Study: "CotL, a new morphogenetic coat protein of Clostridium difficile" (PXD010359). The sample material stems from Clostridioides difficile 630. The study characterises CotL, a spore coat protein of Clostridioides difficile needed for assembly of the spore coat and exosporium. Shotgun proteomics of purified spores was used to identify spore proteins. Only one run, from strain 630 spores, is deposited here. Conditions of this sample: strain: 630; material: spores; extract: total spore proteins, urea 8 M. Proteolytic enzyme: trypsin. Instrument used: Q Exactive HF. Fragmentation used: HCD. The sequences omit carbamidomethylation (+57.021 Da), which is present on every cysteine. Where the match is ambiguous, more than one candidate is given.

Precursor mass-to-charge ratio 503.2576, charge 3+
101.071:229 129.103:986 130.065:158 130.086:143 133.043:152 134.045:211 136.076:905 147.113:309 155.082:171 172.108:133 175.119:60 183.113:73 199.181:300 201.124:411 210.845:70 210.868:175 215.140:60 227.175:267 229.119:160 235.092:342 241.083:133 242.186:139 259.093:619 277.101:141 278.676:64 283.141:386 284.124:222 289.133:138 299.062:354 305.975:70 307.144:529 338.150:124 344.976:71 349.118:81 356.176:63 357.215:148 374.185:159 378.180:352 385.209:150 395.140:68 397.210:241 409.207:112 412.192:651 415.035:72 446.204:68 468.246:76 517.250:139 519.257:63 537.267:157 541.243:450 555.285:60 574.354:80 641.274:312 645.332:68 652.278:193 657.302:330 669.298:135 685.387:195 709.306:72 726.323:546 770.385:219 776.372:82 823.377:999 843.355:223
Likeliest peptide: LKDLSQPGQYACK
Conf.: 99%
Chemical formula: C65H106N18O21S
Calculated mass: 1506.7501 Da
Precursor mass error: +0.6 ppm
Share of listed intensity explained: 52%
Backbone bonds with an ion: 9 of 12
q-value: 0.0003
Protein match: Phosphate propanoyltransferase (pduL, Q187N2)
Organism: Clostridioides difficile
Neutral mass: 1506.751 Da
Order taken from the database: L1-K2, L4-Q6
Interpreted peaks:
m/z 101.071: Q immonium
m/z 129.103: y(1)-H2O
m/z 130.086: y(1)-NH3
m/z 133.043: C(cam) immonium
m/z 136.076: Y immonium
m/z 147.113: y(1)
m/z 242.186: b(2)
m/z 283.141: int. QPG
m/z 289.133: y(2)-H2O
m/z 307.144: y(2)
m/z 357.215: b(3)
m/z 378.180: y(3)
m/z 395.140: int. YAC
m/z 412.192: y(7)++
m/z 446.204: int. PGQY
m/z 541.243: y(4)
m/z 652.278: y(5)-NH3
m/z 669.298: y(5)
m/z 685.387: b(6)
m/z 709.306: y(6)-NH3
m/z 726.323: y(6)
m/z 823.377: y(7)